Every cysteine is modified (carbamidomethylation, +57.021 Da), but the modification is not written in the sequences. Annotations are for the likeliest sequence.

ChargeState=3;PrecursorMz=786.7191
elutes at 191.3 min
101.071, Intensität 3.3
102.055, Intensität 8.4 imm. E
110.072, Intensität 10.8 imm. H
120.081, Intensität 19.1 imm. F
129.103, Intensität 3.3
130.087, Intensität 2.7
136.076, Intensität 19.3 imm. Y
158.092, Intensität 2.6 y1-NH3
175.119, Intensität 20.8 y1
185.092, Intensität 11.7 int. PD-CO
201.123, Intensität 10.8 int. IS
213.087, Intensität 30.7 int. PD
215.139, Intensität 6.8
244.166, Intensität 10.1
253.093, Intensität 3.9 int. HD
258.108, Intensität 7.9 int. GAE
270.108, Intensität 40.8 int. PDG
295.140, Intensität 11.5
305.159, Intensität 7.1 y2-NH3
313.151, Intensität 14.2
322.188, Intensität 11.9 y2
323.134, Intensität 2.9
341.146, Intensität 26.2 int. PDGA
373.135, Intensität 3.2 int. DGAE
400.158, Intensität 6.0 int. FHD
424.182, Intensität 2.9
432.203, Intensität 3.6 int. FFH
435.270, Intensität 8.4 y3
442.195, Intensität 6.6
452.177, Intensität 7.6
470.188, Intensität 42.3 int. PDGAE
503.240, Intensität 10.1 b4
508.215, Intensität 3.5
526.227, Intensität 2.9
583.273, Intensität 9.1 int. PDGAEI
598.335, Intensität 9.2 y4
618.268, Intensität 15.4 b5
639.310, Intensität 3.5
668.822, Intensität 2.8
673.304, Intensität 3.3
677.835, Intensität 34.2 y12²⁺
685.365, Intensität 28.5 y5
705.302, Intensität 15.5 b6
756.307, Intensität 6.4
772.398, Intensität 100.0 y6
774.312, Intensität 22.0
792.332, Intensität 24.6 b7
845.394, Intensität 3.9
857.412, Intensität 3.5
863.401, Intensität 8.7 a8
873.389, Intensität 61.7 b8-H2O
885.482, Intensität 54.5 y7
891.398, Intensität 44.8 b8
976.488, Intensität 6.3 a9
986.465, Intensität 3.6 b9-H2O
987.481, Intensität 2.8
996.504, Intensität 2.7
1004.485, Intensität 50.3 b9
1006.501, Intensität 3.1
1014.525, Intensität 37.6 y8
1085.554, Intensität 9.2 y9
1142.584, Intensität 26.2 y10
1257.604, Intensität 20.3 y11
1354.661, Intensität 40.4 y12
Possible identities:
* AFFHDSSVIPDGAEISSYLFR	99%
Modifications: none; Theoretical neutral mass: 2357.1328 Da; Precursor mass error: +1.1 ppm; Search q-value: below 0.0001; Protein match: Protein NDNF (NDNF, Q8TB73); Protein positions: 38-58; Measured neutral mass: 2357.135 Da

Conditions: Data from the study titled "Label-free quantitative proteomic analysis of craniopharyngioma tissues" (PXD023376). Organism(s): Homo sapiens. Conditions of this sample: material: tumor tissue; clinical group: adamantinomatous craniopharyngioma. Enzyme used for proteolysis: trypsin. Spectra were recorded on Q Exactive Plus using HCD fragmentation.